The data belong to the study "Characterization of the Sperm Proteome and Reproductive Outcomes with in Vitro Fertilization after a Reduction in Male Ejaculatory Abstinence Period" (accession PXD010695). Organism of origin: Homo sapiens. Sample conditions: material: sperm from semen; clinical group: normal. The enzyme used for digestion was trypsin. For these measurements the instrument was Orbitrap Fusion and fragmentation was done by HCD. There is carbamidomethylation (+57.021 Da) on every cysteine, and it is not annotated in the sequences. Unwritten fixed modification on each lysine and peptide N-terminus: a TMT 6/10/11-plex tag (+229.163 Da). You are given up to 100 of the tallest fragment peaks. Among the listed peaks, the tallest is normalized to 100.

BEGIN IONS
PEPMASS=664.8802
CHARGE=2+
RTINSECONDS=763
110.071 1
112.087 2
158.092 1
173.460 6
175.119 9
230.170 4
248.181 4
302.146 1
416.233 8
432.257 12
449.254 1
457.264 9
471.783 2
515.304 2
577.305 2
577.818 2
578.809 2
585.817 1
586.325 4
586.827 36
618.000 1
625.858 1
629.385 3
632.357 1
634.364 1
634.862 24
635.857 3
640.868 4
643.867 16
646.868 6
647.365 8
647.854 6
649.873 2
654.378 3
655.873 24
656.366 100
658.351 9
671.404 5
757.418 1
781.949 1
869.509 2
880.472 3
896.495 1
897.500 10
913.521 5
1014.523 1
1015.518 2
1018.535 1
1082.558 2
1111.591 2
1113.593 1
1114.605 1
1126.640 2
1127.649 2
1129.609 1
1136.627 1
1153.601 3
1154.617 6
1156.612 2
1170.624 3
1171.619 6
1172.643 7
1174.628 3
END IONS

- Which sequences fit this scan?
  GEVRPELGSR - secure

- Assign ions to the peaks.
  p-17^2+ (656.366); p-18^2+ (655.873); y4 (432.257); b6 (897.500); y1 (175.119); y6 (658.351); y8^2+ (457.264); b2 (416.233); b4 (671.404); y8 (913.521); cleaved tag (230.170); b6-17 (880.472); b4-17 (654.378); a6 (869.509); b3 (515.304); immonium R-17 (112.087); b9^2+ (577.818); y3-17 (302.146); y8-17 (896.495); b9-18 (1136.627); b6^2+ (449.254); y1-17 (158.092)